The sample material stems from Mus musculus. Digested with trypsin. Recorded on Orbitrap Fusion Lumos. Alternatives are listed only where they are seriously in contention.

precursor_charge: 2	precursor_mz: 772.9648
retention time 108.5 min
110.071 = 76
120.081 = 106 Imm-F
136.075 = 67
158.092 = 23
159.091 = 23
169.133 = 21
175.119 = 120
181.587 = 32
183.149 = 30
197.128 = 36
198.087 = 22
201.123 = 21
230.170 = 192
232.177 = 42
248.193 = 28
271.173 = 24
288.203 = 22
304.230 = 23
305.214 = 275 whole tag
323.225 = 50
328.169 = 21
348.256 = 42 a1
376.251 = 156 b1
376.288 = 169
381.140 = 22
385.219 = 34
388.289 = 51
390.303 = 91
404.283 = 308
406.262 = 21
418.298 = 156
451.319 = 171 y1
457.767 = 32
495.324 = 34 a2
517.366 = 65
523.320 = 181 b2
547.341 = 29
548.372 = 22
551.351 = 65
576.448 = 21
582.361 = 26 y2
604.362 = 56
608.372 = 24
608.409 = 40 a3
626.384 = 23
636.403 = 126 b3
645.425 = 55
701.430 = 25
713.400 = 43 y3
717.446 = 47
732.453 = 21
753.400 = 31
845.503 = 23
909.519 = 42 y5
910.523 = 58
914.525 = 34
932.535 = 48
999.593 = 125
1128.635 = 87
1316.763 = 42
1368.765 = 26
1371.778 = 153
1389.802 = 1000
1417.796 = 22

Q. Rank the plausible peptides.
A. [+304.2071]-AFLPVMMK[+304.2071], 0.99

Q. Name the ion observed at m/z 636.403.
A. m/z 636.403: b3, the first 3 residues (AFL), charge 1+.

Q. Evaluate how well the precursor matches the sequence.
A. The expected m/z is 772.9631, making the error +2.3 ppm.